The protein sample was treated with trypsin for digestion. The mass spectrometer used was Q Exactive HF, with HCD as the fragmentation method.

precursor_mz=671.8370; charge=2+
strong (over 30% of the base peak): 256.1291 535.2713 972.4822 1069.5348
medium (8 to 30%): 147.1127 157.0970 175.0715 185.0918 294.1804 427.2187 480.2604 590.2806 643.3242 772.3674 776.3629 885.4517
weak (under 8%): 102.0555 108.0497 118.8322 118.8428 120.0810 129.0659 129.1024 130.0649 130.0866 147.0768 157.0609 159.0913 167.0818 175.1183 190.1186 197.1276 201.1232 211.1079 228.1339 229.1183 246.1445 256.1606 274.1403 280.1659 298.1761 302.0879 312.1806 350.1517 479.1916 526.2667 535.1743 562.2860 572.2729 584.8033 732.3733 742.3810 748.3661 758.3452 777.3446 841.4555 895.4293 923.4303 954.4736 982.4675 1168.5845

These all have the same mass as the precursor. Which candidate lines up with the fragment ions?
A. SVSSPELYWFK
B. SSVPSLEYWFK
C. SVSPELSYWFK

B.

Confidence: 99%
Identified fragments: y1+ 147.11, y2+ 294.18, y3+ 480.26, y4+ 643.32, y5+ 772.37, y6+ 885.45, y7+ 972.48, y8+ 1069.53, y8++ 535.27, y9++ 584.80, b2+ 175.07, b3+ 274.14, y1-H2O+ 129.10, y1-NH3+ 130.09, y7-H2O+ 954.47, y8-H2O++ 526.27, b2-H2O+ 157.06, b3-H2O+ 256.13, a2+ 147.08, a3+ 246.14, int(PS-CO) 157.10, int(PS-H2O) 167.08, int(PS) 185.09, int(VP) 197.13, int(SL) 201.12, int(PSL-H2O) 280.17, int(PSL) 298.18, int(YW) 350.15, int(PSLE) 427.22, int(EYW) 479.19, int(PSLEY) 590.28, int(PSLEYW) 776.36, immonium E 102.06, immonium F 120.08, immonium W 159.09